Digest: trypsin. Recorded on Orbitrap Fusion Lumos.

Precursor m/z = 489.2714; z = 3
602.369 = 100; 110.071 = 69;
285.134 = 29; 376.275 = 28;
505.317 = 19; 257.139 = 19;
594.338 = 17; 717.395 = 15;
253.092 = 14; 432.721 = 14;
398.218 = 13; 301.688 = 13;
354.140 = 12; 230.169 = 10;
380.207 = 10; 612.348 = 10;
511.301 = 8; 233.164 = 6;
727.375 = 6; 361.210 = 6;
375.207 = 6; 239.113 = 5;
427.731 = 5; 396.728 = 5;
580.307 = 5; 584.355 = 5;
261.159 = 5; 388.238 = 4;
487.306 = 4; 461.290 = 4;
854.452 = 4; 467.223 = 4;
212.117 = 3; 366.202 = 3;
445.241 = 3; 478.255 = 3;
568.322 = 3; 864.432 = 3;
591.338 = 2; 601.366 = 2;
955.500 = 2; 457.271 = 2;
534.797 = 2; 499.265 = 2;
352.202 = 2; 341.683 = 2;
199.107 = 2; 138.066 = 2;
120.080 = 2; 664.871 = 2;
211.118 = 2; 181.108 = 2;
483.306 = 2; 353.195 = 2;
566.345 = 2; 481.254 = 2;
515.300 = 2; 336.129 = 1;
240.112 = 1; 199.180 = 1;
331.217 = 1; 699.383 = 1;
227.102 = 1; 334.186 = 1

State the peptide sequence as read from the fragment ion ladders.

The 3+ precursor at m/z 489.2714 corresponds to a neutral mass of 1464.792 Da.

y ladder as read from the C-terminus, with water plus a proton (19.018) as the base:
y1 376.275: +357.257 = K(+229.16)
y2 505.317: +129.042 = E
y3 602.369: +97.052 = P
y4 717.395: +115.026 = D
y5 854.452: +137.057 = H
y6 955.500: +101.048 = T
Last y ion to whole peptide (MH+): 510.30 = residues not identified by this step

b series from the N-terminal end, starting value H+ (1.007):
b2 285.134: +284.127 = a gap (could be F + H, in either order)
b3 398.218: +113.084 = L/I
b4 511.301: +113.083 = L/I
b5 612.348: +101.047 = T
b7 864.432: +252.084 = a gap (could be D + H, in either order)
From: last b ion; to: whole peptide (MH+ - H2O); difference: 583.36 = residues not identified by this step

The steps fix {284.127}LLTHDPEK(tmt), where a mass stands for residues that they leave open. Any L could be I.

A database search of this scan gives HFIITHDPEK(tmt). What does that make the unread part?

284.127: HF, 284.127 by calculation
Whole peptide: calculated 1464.793 Da, measured 1464.792.

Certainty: 0.99
Assignments: [(602.369, "y(3)"), (110.071, "H immonium"), (285.134, "b(2)"), (376.275, "y(1)"), (505.317, "y(2)"), (257.139, "a(2)"), (594.338, "b(5)-H2O"), (717.395, "y(4)"), (253.092, "internal HD"), (432.721, "b(7)(2+)"), (398.218, "b(3)"), (301.688, "y(3)(2+)"), (354.140, "internal THD"), (230.169, "tag ion"), (380.207, "b(3)-H2O"), (612.348, "b(5)"), (511.301, "b(4)"), (233.164, "internal FI-CO"), (375.207, "b(6)(2+)"), (239.113, "internal TH"), (427.731, "y(5)(2+)"), (584.355, "y(3)-H2O"), (261.159, "internal FI"), (487.306, "y(2)-H2O"), (854.452, "y(5)"), (467.223, "internal ITHD"), (366.202, "b(6)-H2O(2+)"), (478.255, "y(6)(2+)"), (864.432, "b(7)"), (591.338, "y(8)(2+)"), (955.500, "y(6)"), (534.797, "y(7)(2+)"), (199.107, "internal PE-CO"), (120.080, "F immonium"), (664.871, "y(9)(2+)"), (211.118, "internal TH-CO"), (483.306, "a(4)"), (336.129, "internal THD-H2O"), (699.383, "y(4)-H2O"), (227.102, "internal PE")]